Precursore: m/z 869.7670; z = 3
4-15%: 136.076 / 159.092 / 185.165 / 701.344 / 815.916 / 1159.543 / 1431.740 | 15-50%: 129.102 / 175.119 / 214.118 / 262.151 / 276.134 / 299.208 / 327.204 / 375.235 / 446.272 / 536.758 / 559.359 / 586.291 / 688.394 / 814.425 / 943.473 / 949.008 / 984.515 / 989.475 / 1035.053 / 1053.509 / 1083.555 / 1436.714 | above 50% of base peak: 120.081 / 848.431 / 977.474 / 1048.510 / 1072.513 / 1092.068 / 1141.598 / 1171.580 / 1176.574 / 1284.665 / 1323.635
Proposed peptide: KINC(+57.02)GQIEEVIFQAEC(+57.02)ELALSR
Confidence in the match: 0.99
PTMs: carbamidomethylation on C4 and carbamidomethylation on C16
Elemental formula: C111H183N31O37S2
Precursor error: -1.6 ppm
Share of listed intensity explained: 73%
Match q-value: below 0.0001
Measured neutral mass: 2606.279 Da
Peaks accounted for: 120.081 imm. F; 175.119 y1+; 262.151 y2+; 276.134 internal FQ; 375.235 y3+; 446.272 y4+; 536.758 b9++; 559.359 y5+; 586.291 b10++; 688.394 y6+; 701.344 b6+; 814.425 b7+; 815.916 b14++; 848.431 y7+; 943.473 b8+; 977.474 y8+; 1048.510 y9+; 1072.513 b9+; 1159.543 y10-NH3+; 1171.580 b10+; 1176.574 y10+; 1284.665 b11+; 1323.635 y11+; 1431.740 b12+; 1436.714 y12+

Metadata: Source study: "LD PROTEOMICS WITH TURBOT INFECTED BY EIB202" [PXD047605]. The sample was sourced from Scophthalmus maximus. Recorded for this sample: material: liver lipid droplets; time: 48 hours post-injection; treatment: PBS injection (control). Enzymatic digestion was performed using trypsin. The instrument in this experiment was Q Exactive HF; ions were fragmented by HCD.